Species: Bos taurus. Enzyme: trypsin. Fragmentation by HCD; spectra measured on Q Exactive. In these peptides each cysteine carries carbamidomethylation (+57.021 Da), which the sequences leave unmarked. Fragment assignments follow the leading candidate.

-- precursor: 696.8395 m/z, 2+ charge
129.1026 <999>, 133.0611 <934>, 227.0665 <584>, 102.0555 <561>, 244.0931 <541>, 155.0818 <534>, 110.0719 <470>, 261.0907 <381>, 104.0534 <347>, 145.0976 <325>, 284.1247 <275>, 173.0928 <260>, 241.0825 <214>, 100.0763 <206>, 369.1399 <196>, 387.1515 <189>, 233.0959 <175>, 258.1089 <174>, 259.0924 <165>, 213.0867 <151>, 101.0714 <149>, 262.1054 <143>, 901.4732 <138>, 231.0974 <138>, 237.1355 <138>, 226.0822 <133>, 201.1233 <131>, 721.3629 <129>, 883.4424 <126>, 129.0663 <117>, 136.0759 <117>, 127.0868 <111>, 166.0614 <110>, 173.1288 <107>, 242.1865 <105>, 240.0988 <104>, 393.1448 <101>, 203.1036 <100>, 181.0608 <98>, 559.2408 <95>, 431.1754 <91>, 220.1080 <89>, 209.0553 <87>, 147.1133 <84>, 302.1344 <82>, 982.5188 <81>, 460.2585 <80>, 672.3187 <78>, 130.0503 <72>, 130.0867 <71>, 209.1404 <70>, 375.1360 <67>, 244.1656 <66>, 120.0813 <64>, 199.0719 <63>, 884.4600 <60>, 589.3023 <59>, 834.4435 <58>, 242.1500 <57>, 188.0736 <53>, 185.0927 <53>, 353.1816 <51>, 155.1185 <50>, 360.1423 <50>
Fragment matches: y1 = 133.0611 | y2 = 262.1054 | y3 = 393.1448 | y6 = 721.3629 | y7 = 834.4435 | b2 = 173.0928 | b3 = 302.1344 | b4 = 431.1754 | b5 = 559.2408 | b6 = 672.3187 | b8 = 901.4732 | y2-18 = 244.0931 | y3-18 = 375.1360 | b2-18 = 155.0818 | b3-18 = 284.1247 | b8-18 = 883.4424 | b9-18 = 982.5188 | a2 = 145.0976 | internal-TEE = 360.1423 | internal-EEQ-18 = 369.1399 | internal-EEQ = 387.1515 | internal-KTVM = 460.2585 | immonium Q = 101.0714 | immonium E = 102.0555 | immonium M = 104.0534
Ranked matches: {"ATEEQLKTVMEN": 0.99}
Molecular formula: C57H97N15O23S | Mass error: +3.0 ppm | Bond coverage: 9 of 11 | Protein: Albumin (ALB, P02769) | Position in protein: 562-573 | Measured neutral mass: 1391.664 Da | Specificity: one end was not made by the enzyme | Residues the ladder does not order: A1-T2, K7-T8